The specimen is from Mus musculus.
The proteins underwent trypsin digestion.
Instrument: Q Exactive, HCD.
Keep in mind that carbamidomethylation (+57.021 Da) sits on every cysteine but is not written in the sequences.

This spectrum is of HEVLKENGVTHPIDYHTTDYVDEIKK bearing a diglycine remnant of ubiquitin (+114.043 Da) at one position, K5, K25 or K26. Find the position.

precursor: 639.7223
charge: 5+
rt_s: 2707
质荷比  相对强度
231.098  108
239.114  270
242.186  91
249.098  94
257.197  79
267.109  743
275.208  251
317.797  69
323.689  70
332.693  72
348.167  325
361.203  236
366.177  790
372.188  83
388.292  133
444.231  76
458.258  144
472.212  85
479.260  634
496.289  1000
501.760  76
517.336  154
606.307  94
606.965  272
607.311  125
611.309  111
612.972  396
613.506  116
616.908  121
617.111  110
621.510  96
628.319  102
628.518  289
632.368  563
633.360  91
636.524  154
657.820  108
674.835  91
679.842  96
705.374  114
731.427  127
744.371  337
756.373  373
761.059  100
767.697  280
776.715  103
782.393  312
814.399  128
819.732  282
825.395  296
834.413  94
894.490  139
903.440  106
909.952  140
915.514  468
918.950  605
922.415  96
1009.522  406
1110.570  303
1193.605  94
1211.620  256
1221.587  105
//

The signal assigned to y15^3 at 612.972, y5 at 632.368 and y8 at 1009.522 is compatible with K5 and not with K25. Ion evidence (y15^3 at 612.972, y5 at 632.368 and y8 at 1009.522) fits K5, not K26. With the modification at K5, the peptide reads HEVLK(gg)ENGVTHPIDYHTTDYVDEIKK.

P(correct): 0.99
Annotation:
* 239.114 = a2
* 242.186 = int. IK
* 249.098 = b2-18
* 257.197 = y2-18
* 267.109 = b2
* 275.208 = y2
* 348.167 = b3-18
* 361.203 = b5^2
* 366.177 = b3
* 372.188 = int. K(gg)E
* 388.292 = y3
* 479.260 = b4
* 517.336 = y4
* 606.307 = y10^2
* 611.309 = b10^2
* 612.972 = y15^3
* 632.368 = y5
* 674.835 = y11^2
* 679.842 = b11^2
* 731.427 = y6
* 744.371 = y19^3
* 756.373 = y12^2
* 767.697 = b19^3
* 782.393 = y20^3
* 825.395 = y21^3
* 894.490 = y7
* 909.952 = y15-18^2
* 918.950 = y15^2
* 1009.522 = y8
* 1110.570 = y9
* 1193.605 = y10-18
* 1211.620 = y10